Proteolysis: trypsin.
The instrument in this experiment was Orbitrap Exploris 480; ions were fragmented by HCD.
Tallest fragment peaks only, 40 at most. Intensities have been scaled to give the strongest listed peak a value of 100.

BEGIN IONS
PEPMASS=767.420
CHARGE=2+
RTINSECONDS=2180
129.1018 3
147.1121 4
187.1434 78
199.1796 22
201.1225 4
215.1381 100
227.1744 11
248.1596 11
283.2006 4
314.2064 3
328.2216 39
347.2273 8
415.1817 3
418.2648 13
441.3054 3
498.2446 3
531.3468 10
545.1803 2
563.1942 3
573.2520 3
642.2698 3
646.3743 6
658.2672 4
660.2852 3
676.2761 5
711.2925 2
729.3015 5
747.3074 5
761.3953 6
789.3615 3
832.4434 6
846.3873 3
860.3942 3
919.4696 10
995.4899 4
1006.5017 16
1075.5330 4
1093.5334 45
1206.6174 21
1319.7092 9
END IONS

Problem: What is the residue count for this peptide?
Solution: Residues: 15.

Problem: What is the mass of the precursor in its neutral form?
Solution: 1532.825 Da, i.e. (m/z − 1.00728) × 2.

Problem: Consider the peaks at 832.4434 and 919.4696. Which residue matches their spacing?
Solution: It works out to 87.0262, which fits serine (S) (residue mass 87.0320).

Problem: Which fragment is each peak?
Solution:
y(1) +K: 147.1121
y(2) +T: 248.1596
y(3) +V: 347.2273
y(4) +A: 418.2648
y(5) +L: 531.3468
y(6) +D: 646.3743
y(7) +D: 761.3953
y(8) +A: 832.4434
y(9) +S: 919.4696
y(10) +S: 1006.5017
y(11) +S: 1093.5334
y(12) +I: 1206.6174
y(13) +I: 1319.7092
b(2) +TI: 215.1381
b(3) +I: 328.2216
b(4) +I: 441.3054
y(1)-H2O: 129.1018
a(2): 187.1434
internal II-CO: 199.1796
internal IS: 201.1225
internal II: 227.1744
internal IIS: 314.2064
internal ADDL: 415.1817

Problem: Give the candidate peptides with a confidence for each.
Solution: TIIISSSADDLAVTK
Estimated confidence: secure

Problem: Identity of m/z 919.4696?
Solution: The peak at m/z 919.4696 comes from y(9), that is, the last 9 residues (SADDLAVTK), charge 1+.

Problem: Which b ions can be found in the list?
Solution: b2, b3 and b4.